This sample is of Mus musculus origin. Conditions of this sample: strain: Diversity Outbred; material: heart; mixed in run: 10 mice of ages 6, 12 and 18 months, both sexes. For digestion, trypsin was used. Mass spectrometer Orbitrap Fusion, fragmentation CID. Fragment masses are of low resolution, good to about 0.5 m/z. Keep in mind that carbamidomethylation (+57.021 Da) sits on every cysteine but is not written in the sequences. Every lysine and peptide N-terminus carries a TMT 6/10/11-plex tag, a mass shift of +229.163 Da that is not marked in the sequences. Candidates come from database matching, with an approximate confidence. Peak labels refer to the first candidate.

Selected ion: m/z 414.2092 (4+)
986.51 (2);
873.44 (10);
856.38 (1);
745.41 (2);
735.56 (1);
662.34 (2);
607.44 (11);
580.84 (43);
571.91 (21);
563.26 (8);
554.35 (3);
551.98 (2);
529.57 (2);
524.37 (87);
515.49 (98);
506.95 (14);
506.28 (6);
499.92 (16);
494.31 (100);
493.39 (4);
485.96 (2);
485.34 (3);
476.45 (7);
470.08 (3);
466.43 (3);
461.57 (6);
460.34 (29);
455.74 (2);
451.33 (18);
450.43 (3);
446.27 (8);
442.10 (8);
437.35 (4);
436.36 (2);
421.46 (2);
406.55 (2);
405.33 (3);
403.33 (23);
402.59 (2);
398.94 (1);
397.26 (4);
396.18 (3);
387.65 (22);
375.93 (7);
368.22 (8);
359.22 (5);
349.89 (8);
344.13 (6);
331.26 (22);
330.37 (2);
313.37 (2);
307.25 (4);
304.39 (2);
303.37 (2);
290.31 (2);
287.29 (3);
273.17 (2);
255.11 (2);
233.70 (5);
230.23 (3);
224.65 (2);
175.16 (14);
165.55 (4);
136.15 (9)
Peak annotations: no assignments
Candidate: unidentified
Neutral mass: 1652.808 Da